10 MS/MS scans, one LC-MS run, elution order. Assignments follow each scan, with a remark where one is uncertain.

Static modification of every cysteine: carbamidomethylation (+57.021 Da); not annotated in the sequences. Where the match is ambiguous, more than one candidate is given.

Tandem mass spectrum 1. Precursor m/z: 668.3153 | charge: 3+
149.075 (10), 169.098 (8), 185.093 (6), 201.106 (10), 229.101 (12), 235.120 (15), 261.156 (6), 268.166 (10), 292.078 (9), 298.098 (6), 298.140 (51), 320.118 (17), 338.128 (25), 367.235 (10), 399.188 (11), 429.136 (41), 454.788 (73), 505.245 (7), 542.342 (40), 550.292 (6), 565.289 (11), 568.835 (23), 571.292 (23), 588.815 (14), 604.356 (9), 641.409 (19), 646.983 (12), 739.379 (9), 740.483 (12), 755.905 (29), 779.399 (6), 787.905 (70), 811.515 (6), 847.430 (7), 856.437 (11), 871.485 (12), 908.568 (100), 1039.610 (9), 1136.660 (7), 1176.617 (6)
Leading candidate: MCHPSVDGFTPRLPM[+15.9949]NK (prob. 90%)
Taxon: Mus musculus | Measured neutral mass: 2001.924 Da
Fragment ions: y14++ 787.905, b3 429.136, y14-CH4SO++ 755.905, y15+++ 571.292, y10++ 588.815, y7 871.485, precursor-CH4SO+++ 646.983, int. PSVD 399.188, y15++ 856.437, y13++ 739.379, b2 292.078, y15-H2O++ 847.430, y4 505.245, y2 261.156, y14-NH3++ 779.399, y10 1176.617

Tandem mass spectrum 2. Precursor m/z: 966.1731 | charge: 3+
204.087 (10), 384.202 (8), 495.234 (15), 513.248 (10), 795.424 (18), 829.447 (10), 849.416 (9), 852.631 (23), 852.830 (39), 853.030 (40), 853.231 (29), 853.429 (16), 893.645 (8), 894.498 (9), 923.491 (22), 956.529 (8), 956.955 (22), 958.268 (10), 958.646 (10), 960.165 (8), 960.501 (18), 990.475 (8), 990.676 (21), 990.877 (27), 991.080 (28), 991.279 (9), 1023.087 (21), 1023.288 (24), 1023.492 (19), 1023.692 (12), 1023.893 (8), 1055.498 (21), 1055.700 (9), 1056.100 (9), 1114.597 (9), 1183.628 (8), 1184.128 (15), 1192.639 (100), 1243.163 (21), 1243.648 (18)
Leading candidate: AGPWTPEAAVEHPEAVRQLHREFLR (prob. 60%)
Measured neutral mass: 2895.497 Da
Fragment ions: y20++ 1192.639, y21++ 1243.163, precursor-NH3+++ 960.501, b5-H2O 495.234, y20-NH3++ 1184.128, b5 513.248, y14++ 894.498, y20-H2O++ 1183.628, precursor-H2O+++ 960.165

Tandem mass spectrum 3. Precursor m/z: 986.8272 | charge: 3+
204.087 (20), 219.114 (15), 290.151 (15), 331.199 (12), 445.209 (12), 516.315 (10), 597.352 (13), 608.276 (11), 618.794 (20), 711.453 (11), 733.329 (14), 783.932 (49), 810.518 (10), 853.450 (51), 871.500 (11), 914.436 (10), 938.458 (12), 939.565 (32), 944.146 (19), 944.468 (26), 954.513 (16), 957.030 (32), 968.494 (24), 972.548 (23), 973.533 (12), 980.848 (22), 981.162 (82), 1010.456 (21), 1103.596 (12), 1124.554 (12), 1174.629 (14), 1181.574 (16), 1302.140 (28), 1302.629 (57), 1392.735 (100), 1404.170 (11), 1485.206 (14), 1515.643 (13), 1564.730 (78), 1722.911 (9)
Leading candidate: RTVAGIIVEPIQSEGGDNHASDDFFRK (prob. 90%)
Taxon: Mus musculus | Measured neutral mass: 2957.460 Da
Fragment ions: precursor-NH3+++ 981.162, b17-NH3++ 853.450, b9 939.565, y18++ 1010.456, y10++ 618.794, b23++ 1181.574, y13++ 733.329, y4 597.352, b7 711.453, b8 810.518, y7 914.436, b17 1722.911

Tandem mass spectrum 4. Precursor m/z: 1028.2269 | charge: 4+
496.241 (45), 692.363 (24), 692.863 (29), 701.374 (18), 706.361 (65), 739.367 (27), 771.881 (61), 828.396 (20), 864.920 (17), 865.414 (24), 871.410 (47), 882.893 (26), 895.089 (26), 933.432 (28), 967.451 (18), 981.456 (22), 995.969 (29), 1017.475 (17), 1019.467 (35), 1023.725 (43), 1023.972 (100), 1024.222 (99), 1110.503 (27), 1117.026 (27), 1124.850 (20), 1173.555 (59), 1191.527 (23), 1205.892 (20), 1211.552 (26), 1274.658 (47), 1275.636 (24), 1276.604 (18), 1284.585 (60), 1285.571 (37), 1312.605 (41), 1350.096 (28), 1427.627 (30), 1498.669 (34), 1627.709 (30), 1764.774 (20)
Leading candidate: TGTLTQNRMTVAHMWFDNQIHEADTTENQSGVSFDK (prob. 90%)
Taxon: Mus musculus | Measured neutral mass: 4108.878 Da
Fragment ions: precursor-NH3++++ 1023.972, precursor-NH3++++ isotope 1024.222, b13++ 706.361, b14++ 771.881, y22++ 1284.585, b20++ 1173.555, b12 1274.658, b22+++ 871.410, y4 496.241, precursor-H2O++++ 1023.725, y12 1312.605, y14 1498.669, y15 1627.709, y13 1427.627, b17++ 995.969, b24+++ 933.432, y23++ 1350.096, b19++ 1117.026, y7 739.367, y10 1110.503, y11 1211.552, b23+++ 895.089, y16++ 882.893, y21++ 1191.527, y9 981.456, b21+++ 828.396, y16 1764.774, b15++ 864.920

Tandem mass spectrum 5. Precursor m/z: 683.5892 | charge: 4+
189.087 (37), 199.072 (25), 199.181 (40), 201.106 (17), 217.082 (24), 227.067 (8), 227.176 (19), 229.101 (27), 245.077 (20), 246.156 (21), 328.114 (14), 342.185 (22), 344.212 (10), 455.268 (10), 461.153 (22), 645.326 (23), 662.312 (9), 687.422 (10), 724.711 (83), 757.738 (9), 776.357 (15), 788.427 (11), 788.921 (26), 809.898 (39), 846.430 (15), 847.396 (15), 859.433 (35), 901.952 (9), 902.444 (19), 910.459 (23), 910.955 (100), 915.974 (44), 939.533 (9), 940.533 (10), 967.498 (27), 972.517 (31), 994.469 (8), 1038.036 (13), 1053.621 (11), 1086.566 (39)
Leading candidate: DTEDVPMILVGNKCDLEDERVVGK (prob. 90%)
Measured neutral mass: 2730.328 Da
Fragment ions: y19+++ 724.711, y16++ 915.974, int. IL-CO 199.181, y14++ 809.898, y19++ 1086.566, a2 189.087, y15++ 859.433, y17++ 972.517, int. PM 229.101, b2-H2O 199.072, b2 217.082, int. PMI 342.185, b4 461.153, int. ED 245.077, int. IL 227.176, int. PM-CO 201.106, b3-H2O 328.114, y18++ 1038.036, y6++ 344.212, int. PMIL 455.268, y6 687.422, y20+++ 757.738, int. ED-H2O 227.067

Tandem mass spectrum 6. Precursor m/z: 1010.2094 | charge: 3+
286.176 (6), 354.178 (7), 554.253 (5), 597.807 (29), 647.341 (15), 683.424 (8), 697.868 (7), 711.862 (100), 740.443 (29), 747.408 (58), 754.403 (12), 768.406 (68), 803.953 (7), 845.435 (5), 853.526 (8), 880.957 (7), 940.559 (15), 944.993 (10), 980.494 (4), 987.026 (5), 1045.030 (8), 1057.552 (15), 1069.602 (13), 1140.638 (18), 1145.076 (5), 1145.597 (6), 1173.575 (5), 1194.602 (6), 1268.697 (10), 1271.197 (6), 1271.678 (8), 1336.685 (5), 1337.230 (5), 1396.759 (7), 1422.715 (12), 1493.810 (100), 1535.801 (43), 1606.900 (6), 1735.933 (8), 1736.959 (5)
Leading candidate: TALAMGADRGIHVEIPGAQAESLGPLQVAR (prob. 99%)
Measured neutral mass: 3027.606 Da
Fragment ions: y15 1493.810, b14++ 711.862, b15++ 768.406, y15++ 747.408, b15 1535.801, y7 740.443, b12++ 597.807, y11 1140.638, b13++ 647.341, y9 940.559, b11 1057.552, y10 1069.602, b14 1422.715, b19++ 944.993, y12 1268.697, y6 683.424, y17 1735.933, b21++ 1045.030, y8 853.526, y14 1396.759, y16++ 803.953, b18++ 880.957, int. PGAQ 354.178, b12 1194.602, y16 1606.900, b3 286.176, b17++ 845.435, int. PGAQAE 554.253, b23++ 1145.076

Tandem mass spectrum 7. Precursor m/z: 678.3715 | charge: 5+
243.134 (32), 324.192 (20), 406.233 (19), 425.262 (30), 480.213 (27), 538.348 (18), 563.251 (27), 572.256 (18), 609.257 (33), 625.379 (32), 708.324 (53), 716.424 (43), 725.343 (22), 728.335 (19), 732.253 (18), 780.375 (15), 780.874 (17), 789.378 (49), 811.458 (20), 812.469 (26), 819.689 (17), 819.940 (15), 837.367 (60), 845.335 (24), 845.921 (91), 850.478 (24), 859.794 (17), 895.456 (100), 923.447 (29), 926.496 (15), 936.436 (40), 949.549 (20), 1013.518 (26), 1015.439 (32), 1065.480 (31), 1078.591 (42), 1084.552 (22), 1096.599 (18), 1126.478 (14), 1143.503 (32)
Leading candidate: LSFQHDPETSVLILRKPGVSVASDWSIHLR (prob. 90%)
Taxon: Mus musculus | Measured neutral mass: 3386.821 Da
Fragment ions: y19+++ 716.424, y5 625.379, y3 425.262, b10-NH3++ 563.251, y8 1013.518, y9 1084.552, y6 811.458, b6 728.335, y6++ 406.233, y4 538.348, b24+++ 859.794
Another precursor seems to contribute: ELVLQREVEVEVESMDK (3+, m/z 678.02): b2 243.134, y4 480.213, y5 609.257, y6 708.324, y7 837.367, y8 936.436, y9 1065.480, b9 1096.599

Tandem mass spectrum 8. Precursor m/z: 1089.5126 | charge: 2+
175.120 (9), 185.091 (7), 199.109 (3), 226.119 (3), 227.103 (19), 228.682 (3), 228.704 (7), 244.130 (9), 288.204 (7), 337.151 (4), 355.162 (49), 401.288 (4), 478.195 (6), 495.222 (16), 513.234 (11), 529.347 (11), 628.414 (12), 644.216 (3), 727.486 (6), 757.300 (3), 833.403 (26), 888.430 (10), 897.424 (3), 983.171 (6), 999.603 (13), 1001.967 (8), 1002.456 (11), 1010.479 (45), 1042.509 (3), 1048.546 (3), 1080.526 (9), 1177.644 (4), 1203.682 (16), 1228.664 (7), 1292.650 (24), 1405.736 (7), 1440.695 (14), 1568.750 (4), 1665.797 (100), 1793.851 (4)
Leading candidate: QQQQQQQQQQQHQQSNR (prob. 40%)
Measured neutral mass: 2177.011 Da
Fragment ions: y13 1665.797, y13++ 833.403, b4 513.234, b16++ 1002.456, y14-H2O++ 888.430, y1 175.120, precursor-H2O++ 1080.526, y14 1793.851, b7 897.424

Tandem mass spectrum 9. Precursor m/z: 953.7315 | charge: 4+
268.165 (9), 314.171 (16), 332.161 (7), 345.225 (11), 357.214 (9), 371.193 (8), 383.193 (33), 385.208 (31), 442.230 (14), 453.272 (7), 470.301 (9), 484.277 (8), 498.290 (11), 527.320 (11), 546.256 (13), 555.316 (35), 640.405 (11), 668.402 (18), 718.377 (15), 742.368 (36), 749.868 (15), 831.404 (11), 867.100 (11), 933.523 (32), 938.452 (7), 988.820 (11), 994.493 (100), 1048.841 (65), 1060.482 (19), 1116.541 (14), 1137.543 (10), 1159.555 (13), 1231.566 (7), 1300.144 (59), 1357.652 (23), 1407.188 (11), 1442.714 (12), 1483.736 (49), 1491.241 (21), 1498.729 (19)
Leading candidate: AIAELGIYPAVDPLDSTSRIMDPNIVGNEHYDVAR (prob. 90%)
Taxon: Mus musculus | Measured neutral mass: 3810.897 Da
Fragment ions: y27+++ 994.493, y28+++ 1048.841, y23++ 1300.144, y13 1483.736, y13++ 742.368, b6 555.316, int. PAVD 383.193, b4 385.208, y24++ 1357.652, y27++ 1491.241, y9 1060.482, b7 668.402, int. IAE 314.171, y10 1159.555, y26++ 1442.714, a7 640.405, y23+++ 867.100, a6 527.320, y25++ 1407.188, b5 498.290, y3 345.225, y20++ 1137.543, a4 357.214, int. PAV 268.165, a5 470.301, int. AELG 371.193, y25+++ 938.452, int. YPA 332.161

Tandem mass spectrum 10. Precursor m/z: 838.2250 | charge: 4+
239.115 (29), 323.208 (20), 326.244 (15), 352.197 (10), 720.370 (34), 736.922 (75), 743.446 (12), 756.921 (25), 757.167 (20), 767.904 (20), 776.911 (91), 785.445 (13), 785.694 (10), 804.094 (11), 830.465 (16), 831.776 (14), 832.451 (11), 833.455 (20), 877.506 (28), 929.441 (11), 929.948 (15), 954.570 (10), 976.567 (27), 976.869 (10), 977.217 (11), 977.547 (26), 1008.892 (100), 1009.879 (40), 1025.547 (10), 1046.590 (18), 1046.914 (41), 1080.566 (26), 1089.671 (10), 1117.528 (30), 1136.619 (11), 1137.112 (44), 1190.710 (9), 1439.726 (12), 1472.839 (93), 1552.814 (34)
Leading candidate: LVIPSELGYGERGAPPKIPGGATLVFEVELLK (prob. 90%)
Taxon: Mus musculus | Measured neutral mass: 3348.871 Da
Fragment ions: y29+++ 1008.892, y14 1472.839, y14++ 736.922, y7 877.506, y8 976.567, y29++++ 756.921, y29++++ isotope 757.167, int. PPK 323.208, y30+++ 1046.590, b3 326.244, y18++ 954.570, y9 1089.671, y10 1190.710

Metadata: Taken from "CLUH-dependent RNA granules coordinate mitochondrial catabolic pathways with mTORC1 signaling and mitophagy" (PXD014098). The sample analysed here came from Mus musculus. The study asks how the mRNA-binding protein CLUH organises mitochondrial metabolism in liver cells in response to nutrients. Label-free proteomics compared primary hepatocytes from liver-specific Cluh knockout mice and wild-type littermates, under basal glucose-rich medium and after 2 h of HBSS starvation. Sample details: material: primary hepatocytes; genotype: liver-specific Cluh knockout. Digestion: trypsin. The measurements used Q Exactive as the mass spectrometer and HCD for fragmentation.